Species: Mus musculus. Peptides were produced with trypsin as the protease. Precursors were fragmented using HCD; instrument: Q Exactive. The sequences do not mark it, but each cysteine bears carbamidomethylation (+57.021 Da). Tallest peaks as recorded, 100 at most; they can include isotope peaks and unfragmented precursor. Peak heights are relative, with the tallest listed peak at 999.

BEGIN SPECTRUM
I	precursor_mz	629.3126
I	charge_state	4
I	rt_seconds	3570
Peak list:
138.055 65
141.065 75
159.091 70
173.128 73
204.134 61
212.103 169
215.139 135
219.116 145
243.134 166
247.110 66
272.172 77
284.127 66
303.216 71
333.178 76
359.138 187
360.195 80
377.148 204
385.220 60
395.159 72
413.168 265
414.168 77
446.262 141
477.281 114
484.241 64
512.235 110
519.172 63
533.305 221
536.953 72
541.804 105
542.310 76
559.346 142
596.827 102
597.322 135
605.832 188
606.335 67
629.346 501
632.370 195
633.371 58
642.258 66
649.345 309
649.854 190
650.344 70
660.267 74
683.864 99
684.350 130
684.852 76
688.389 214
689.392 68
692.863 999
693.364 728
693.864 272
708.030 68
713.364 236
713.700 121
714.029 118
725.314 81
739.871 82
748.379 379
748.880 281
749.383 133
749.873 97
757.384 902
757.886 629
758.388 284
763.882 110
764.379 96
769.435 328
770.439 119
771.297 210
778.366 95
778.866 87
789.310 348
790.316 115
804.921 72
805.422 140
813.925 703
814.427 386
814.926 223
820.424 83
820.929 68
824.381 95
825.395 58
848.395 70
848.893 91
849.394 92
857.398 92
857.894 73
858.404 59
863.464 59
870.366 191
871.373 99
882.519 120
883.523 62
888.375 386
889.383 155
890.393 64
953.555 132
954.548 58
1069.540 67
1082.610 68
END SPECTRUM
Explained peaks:
303.216 → y2 +RK
533.305 → y4 +TE
632.370 → y5 +V
769.435 → y6 +H
385.220 → y6^2+
882.519 → y7 +L
953.555 → y8 +A
477.281 → y8^2+
1082.610 → y9 +E
541.804 → y9^2+
605.832 → y10^2+ +Q
649.345 → y11^2+ +S
692.863 → y12^2+ +S
757.384 → y13^2+ +E
813.925 → y14^2+ +L
863.464 → y15^2+ +V
1069.540 → y19^2+
713.364 → y19^3+
377.148 → b4
660.267 → b7 +PGE
789.310 → b8 +E
888.375 → b9 +V
596.827 → y10-18^2+
597.322 → y10-17^2+
683.864 → y12-18^2+
684.350 → y12-17^2+
748.379 → y13-18^2+
804.921 → y14-18^2+
805.422 → y14-17^2+
141.065 → b2-18
212.103 → b3-18
359.138 → b4-18
642.258 → b7-18
725.314 → b8-64
771.297 → b8-18
824.381 → b9-64
870.366 → b9-18
215.139 → internal LE-28
243.134 → internal LE
284.127 → internal PGE
413.168 → internal PGEE
512.235 → internal PGEEV
414.168 → internal PGEE M+1
542.310 → y9^2+ M+1
606.335 → y10^2+ M+1
633.371 → y5 M+1
684.852 → y12-17^2+ M+1
693.364 → y12^2+ M+1
693.864 → y12^2+ M+2
713.700 → y19^3+ M+1
714.029 → y19^3+ M+2
748.880 → y13-18^2+ M+1
749.383 → y13-18^2+ M+2
757.886 → y13^2+ M+1
758.388 → y13^2+ M+2
770.439 → y6 M+1
790.316 → b8 M+1
814.427 → y14^2+ M+1
814.926 → y14^2+ M+2
871.373 → b9-18 M+1
883.523 → y7 M+1
889.383 → b9 M+1
890.393 → b9 M+2
Putative peptide: GTAM[Oxidation]PGEEVLESSQEALHVTERK
Confidence: 0.99
Chemical formula: C104H172N30O40S
Precursor error: +5.8 ppm
Bond coverage: 15 of 22
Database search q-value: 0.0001
Protein match: Gremlin-1 (Grem1, O70326)
Residues: 65-87
Protein's organism: Mus musculus
Measured neutral mass: 2513.221 Da
Residues whose order the peaks leave open: G1-M4, P5-E7, T20-E21, R22-K23
Likely also present: WNTEDKVSHVSTGGGASLELLEGK (4+, m/z 629.32): y2 204.134, y3 333.178, y4 446.262, y5 559.346, y6 688.389